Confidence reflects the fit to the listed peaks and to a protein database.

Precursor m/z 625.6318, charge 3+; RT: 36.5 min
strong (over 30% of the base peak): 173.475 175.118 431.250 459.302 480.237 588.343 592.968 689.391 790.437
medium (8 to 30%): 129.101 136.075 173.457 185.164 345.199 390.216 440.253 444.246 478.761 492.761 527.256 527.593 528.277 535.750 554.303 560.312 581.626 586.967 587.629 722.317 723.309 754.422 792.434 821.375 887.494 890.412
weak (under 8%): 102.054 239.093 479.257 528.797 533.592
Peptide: VIRS[Phospho]ADVS[Phospho]PTTEGVKR
Match confidence: confident, 99%
Other possibilities: none
Mods: phosphorylation on S4 and phosphorylation on S8 | Elemental formula: C72H129N23O31P2 | Mass error: +1.9 ppm | Observed mass: 1873.874 Da | Residues whose order the peaks leave open: V1-D6, V7-S8, G13-K15
Assignments: immonium E = 102.05 | y1 = 175.12 | a2 = 185.16 | y6(2+) = 345.20 | y8(2+) = 444.25 | y4 = 459.30 | y9-H3PO4(2+) = 478.76 | y5 = 588.34 | precursor-H3PO4(3+) = 592.97 | y6 = 689.39 | b6 = 722.32 | y7 = 790.44 | y8 = 887.49 | b8-H3PO4 = 890.41

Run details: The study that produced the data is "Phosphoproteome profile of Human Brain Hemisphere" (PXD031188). This one is from Homo sapiens. The sample: material: brain, frontal cortex; hemisphere: left; extract: TiO2 phosphopeptide enrichment. Protein cleavage by trypsin. Note that the data were acquired on Orbitrap Fusion with HCD fragmentation.